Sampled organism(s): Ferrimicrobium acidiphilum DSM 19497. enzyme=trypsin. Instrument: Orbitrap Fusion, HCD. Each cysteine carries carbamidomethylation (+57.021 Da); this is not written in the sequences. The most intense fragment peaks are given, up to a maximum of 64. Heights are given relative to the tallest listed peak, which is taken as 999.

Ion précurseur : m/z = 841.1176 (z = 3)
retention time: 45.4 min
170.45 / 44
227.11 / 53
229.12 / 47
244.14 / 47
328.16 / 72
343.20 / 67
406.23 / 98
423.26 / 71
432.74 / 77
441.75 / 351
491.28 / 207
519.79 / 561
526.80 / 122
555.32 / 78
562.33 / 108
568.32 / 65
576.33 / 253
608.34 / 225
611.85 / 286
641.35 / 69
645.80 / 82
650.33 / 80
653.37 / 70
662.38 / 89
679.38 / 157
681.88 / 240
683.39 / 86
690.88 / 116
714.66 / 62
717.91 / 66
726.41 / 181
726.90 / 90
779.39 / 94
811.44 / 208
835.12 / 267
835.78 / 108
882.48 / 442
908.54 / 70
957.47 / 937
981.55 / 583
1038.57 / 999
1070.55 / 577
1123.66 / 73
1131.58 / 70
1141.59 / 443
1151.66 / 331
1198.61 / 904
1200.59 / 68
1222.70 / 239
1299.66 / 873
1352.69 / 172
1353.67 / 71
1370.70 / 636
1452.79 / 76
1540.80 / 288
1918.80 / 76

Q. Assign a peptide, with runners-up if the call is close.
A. SRPTIGAQAVGIATGAIDYAANYIK [near certain]

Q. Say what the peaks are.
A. {"227.11": "b2-NH3", "229.12": "ID internal", "244.14": "b2", "328.16": "GAQA internal", "343.20": "TIGA internal", "406.23": "b8^2", "423.26": "y3", "432.74": "b9-H2O^2", "441.75": "b9^2", "491.28": "b10^2", "519.79": "b11^2", "555.32": "b5", "576.33": "b12^2", "608.34": "y5", "611.85": "b13^2", "650.33": "y12^2", "653.37": "b14-H2O^2", "662.38": "b14^2", "679.38": "y6", "681.88": "b15-H2O^2", "683.39": "b7", "690.88": "b15^2", "726.41": "b16^2", "811.44": "b8", "835.12": "parent-H2O^3", "882.48": "b9", "957.47": "y8", "981.55": "b10", "1038.57": "b11", "1070.55": "y9", "1123.66": "a12", "1131.58": "b23^2", "1141.59": "y10", "1151.66": "b12", "1198.61": "y11", "1222.70": "b13", "1299.66": "y12", "1352.69": "y13-H2O", "1353.67": "y13-NH3", "1370.70": "y13", "1540.80": "y15"}